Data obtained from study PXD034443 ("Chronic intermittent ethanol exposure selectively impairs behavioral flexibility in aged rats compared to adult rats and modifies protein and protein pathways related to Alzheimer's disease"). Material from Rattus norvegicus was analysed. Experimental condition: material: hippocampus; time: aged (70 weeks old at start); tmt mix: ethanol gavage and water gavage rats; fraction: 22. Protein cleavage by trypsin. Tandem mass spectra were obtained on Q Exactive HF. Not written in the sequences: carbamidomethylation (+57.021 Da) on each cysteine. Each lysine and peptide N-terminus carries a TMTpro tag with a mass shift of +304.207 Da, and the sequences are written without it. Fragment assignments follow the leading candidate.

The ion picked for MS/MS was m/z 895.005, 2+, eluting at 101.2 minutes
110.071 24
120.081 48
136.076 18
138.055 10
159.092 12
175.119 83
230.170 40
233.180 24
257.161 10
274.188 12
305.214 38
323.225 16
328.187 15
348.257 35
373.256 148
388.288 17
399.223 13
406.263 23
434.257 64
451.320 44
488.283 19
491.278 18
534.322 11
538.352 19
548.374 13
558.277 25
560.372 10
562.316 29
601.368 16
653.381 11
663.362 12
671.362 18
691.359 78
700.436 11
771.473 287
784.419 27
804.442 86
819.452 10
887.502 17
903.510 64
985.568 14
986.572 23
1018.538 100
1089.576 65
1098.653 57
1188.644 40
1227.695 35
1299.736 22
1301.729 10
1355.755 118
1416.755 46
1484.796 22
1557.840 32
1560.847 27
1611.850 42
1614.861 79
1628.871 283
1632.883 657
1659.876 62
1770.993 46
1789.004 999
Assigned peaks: 175.119 [y_1] | 274.188 [y_2] | 373.256 [y_3] | 488.283 [y_4] | 601.368 [y_5] | 700.436 [y_6] | 771.473 [y_7] | 985.568 [y_9] | 1098.653 [y_10] | 1227.695 [y_11] | 1355.755 [y_13] | 434.257 [b_1] | 491.278 [b_2] | 562.316 [b_3] | 691.359 [b_4] | 804.442 [b_5] | 903.510 [b_6] | 1018.538 [b_7] | 1089.576 [b_8] | 1188.644 [b_9] | 1301.729 [b_10] | 1416.755 [b_11] | 257.161 [y_2-NH3] | 406.263 [a_1] | 534.322 [a_3] | 663.362 [a_4] | 1789.004 [p] | 328.187 [int. LVD] | 399.223 [int. LVDA] | 305.214 [tag ion]
Proposed peptides: {"EGAELVDAVLDVVR": 0.99}
Modified residues: only the fixed ones | Monoisotopic mass: 1787.9954 Da | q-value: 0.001 | Protein: Tubulin beta chain (Tubb4a, A6KQR9) | Location: 108-121 | Taxon: Rattus norvegicus | Measured neutral mass: 1787.995 Da | Order not shown by the fragments: none